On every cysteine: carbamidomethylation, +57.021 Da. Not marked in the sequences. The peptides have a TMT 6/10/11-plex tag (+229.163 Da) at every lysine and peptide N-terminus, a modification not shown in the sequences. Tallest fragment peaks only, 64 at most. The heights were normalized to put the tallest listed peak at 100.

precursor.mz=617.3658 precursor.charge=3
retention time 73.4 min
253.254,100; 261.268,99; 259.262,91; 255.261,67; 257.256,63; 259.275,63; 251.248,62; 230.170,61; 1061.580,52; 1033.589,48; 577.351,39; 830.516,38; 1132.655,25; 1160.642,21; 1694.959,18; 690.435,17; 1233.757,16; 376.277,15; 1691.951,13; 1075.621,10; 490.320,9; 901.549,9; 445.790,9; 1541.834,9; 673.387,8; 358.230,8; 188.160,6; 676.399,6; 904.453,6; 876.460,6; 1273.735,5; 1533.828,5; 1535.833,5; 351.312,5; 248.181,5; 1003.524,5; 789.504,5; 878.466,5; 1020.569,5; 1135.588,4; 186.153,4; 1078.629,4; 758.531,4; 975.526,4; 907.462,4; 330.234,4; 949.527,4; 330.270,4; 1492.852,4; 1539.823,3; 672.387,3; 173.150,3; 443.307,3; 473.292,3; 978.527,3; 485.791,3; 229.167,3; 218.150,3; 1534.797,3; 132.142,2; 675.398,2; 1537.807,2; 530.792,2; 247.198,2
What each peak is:
y1 376.277
y2 490.320
y3 577.351
y4 690.435
y5 789.504
y6 949.527
y7 1020.569
y8 1135.588
y9 1492.852
b1 358.230
b3 830.516
b4 901.549
b5 1061.580
b6 1160.642
b7 1273.735
y2-NH3 473.292
a1 330.234
a5 1033.589
a6 1132.655
whole tag 230.170
Best candidate: QKDACVISNK (secure)
Calculated monoisotopic mass: 1849.0700 Da | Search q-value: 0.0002 | Protein match: Transmembrane 9 superfamily member (MGAL_10B041230, A0A8B6CSF5) | Stretches of unproven order: none

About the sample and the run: Sample origin: Mytilus galloprovincialis. Recorded for this sample: material: oocytes; multiplexed conditions: seawater control, DMSO 1.5 M, ethylene glycol 1.5 M, each cryoprotectant with flash freezing or monitored slow freezing; fraction: 6. Peptides were produced with trypsin as the protease. Spectra were acquired on LTQ Orbitrap Elite.